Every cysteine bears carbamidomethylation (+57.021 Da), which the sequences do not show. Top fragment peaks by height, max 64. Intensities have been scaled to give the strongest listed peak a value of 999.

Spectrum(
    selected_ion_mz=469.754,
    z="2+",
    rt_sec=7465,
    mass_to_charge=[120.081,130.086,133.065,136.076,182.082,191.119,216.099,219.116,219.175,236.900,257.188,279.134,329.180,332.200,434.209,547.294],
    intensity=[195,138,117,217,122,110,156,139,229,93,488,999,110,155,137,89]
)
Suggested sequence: FAISQIPY [99%]
Calculated mass: 937.4909 Da
Matched intensity: 62%
Organism: Danio rerio
Neutral mass: 937.493 Da
Termini: one end was not made by the enzyme
Peaks accounted for: 120.081 F immonium, 136.076 Y immonium, 182.082 y1, 191.119 a2, 216.099 internal-SQ, 219.116 b2, 279.134 y2, 332.200 b3, 547.294 b5

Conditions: The sample derives from Danio rerio. Sample details: material: gut; genotype: wild type. Digest: trypsin. Spectra were recorded on Orbitrap Exploris 480 using HCD fragmentation.